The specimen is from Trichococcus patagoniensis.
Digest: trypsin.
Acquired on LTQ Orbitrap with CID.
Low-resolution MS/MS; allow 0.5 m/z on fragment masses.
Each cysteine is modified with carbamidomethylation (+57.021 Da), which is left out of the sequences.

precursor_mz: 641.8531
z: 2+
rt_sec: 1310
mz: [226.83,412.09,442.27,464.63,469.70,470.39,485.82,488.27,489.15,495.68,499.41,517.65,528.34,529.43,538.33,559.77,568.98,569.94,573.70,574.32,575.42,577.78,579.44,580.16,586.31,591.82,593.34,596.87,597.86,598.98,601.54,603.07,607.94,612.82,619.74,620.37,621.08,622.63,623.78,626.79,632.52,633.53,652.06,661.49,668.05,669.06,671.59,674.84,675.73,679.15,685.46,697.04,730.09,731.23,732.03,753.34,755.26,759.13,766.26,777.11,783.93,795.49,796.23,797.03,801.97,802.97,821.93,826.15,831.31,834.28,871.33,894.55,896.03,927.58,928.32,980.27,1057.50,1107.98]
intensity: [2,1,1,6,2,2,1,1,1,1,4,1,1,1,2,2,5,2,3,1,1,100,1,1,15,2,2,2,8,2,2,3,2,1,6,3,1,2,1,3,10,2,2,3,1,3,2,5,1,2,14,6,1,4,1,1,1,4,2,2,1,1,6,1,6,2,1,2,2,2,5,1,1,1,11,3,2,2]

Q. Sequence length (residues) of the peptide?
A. Residue count: 12.

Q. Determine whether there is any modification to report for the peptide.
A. No reportable modification.

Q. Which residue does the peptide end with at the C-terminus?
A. That is arginine (R).

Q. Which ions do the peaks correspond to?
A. y8 2+ at 464.63, y10 2+ at 577.78, y5 at 586.31, prec-H2O 2+ at 632.52, a7 at 669.06, b7-H2O at 679.15, y6 at 685.46, b7 at 697.04, b8-H2O at 766.26, y7 at 871.33, y8 at 928.32, b10 at 980.27

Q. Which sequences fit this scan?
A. GAPEGWVSPVKR
How sure: 0.99
Close rivals: none close

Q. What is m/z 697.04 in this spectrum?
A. The ion b7 accounts for m/z 697.04: the first 7 residues (GAPEGWV), charge 1+.

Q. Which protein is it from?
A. Large ribosomal subunit protein uL16 (rplP, A0A2T5IP78), residues 88 to 99.